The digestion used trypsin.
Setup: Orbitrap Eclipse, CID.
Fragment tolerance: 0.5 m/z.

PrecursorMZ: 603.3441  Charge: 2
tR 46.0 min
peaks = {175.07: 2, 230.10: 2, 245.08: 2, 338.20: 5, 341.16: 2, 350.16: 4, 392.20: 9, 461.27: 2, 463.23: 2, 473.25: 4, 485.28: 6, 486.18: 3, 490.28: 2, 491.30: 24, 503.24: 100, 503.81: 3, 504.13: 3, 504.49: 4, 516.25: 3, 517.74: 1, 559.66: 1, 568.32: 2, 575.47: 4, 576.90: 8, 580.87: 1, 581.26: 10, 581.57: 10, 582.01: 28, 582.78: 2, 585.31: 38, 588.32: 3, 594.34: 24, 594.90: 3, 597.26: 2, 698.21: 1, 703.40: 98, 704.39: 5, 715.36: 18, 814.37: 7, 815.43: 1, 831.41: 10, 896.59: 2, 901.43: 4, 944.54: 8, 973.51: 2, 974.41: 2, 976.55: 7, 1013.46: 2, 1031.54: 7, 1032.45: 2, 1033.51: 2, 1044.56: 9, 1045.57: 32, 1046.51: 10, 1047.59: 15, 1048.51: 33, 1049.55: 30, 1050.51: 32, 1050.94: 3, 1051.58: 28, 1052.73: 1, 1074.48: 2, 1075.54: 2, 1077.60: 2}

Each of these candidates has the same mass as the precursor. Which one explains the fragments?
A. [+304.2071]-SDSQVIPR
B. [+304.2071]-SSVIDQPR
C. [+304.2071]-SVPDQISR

It's C: [+304.2071]-SVPDQISR.

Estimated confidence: almost certain, 99%
Peak annotations: 175.07 (y(1)), 245.08 (y(2)-NH3), 392.20 (b(1)), 473.25 (b(2)-H2O), 485.28 (y(4)-H2O), 491.30 (b(2)), 503.24 (y(4)), 588.32 (b(3)), 594.34 (precursor-H2O^2), 703.40 (b(4)), 704.39 (b(4)+i), 715.36 (y(6)), 831.41 (b(5)), 944.54 (b(6)), 1031.54 (b(7)), 1032.45 (b(7)+i)